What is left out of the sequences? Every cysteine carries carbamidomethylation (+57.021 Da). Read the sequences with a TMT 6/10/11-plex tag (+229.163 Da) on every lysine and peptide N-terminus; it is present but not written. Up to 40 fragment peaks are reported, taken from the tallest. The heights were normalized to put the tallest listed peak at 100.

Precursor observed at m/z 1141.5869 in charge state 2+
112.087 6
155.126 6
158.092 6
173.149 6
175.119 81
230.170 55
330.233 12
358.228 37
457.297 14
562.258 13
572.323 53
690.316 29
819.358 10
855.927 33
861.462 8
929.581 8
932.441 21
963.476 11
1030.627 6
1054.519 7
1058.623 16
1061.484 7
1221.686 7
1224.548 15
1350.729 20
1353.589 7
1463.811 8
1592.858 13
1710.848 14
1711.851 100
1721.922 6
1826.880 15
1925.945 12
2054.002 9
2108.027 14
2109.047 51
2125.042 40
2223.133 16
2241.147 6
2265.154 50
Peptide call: QVDKEYELEQGSQDR [high]
Modifications: only the fixed ones | Chemical formula: C91[13C]8H158N24[15N]2O35 | Monoisotopic mass: 2281.1592 Da | Error: +0.0 ppm | Backbone bonds with an ion: 11 of 14 | Source protein: Membrane-associated protein TcaA (tcaA, Q99RS0) | Position in protein: 437-451 | Species: Staphylococcus aureus | Observed mass: 2281.159 Da | Order not fixed by the main ion series: G11-D14
Identified fragments: [(175.119, "y1"), (230.170, "cleaved tag"), (572.323, "b3"), (358.228, "b1"), (855.927, "y12^2"), (690.316, "y6"), (932.441, "y8"), (1350.729, "b7"), (1058.623, "b5"), (1224.548, "y10"), (457.297, "b2"), (1710.848, "y12"), (1592.858, "b9"), (562.258, "y5"), (330.233, "a1"), (819.358, "y7"), (1463.811, "b8"), (929.581, "b4"), (1221.686, "b6"), (1061.484, "y9"), (1353.589, "y11"), (1030.627, "a5"), (158.092, "y1-NH3"), (112.087, "imm R-NH3")]

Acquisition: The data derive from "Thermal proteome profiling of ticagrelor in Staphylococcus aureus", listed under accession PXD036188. Sample species: Staphylococcus aureus. Recorded for this sample: tmt mix: ticagrelor doses and temperatures (2D thermal proteome profiling). The digest was prepared with trypsin. Which instrument? Q Exactive.